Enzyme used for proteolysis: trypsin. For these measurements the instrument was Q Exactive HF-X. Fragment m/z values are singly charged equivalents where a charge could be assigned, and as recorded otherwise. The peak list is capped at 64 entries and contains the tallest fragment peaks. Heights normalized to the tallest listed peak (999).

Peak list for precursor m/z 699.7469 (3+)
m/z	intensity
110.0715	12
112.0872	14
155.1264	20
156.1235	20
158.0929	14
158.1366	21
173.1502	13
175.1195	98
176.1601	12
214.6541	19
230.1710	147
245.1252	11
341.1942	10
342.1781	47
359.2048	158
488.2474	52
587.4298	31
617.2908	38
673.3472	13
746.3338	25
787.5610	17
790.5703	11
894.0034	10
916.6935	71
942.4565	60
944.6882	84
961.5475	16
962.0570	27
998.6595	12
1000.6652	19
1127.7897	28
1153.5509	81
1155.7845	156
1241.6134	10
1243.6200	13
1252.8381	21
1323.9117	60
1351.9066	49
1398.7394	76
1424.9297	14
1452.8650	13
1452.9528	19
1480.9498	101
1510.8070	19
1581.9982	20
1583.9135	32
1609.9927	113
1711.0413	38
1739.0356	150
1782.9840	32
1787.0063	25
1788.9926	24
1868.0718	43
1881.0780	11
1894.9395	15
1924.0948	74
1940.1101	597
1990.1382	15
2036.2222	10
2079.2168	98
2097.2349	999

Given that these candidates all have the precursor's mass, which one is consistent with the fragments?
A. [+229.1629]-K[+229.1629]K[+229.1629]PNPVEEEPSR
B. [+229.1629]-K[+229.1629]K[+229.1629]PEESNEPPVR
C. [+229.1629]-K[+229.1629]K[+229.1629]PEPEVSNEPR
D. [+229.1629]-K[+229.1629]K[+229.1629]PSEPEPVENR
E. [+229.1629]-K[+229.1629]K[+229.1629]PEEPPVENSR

[+229.1629]-K[+229.1629]K[+229.1629]PNPVEEEPSR, listed as A. Number of matched b and y ions: 17 for A, 6 for B, 6 for C, 6 for D and 6 for E.

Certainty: almost certain, 99%
Marked peaks: imm R-NH3 112.0872, y1-NH3 158.0929, y1 175.1195, intact tag 230.1710, y2-NH3 245.1252, y3-H2O 341.1942, y3-NH3 342.1781, y3 359.2048, y4 488.2474, b1 587.4298, y5 617.2908, y6 746.3338, a2 916.6935, y8 942.4565, b2 944.6882, b11^2 962.0570, a4 1127.7897, y10 1153.5509, b4 1155.7845, b5 1252.8381, a6 1323.9117, b6 1351.9066, a7 1452.9528, b7 1480.9498, y11 1510.8070, a8 1581.9982, b8 1609.9927, a9 1711.0413, b9 1739.0356, precursor 2097.2349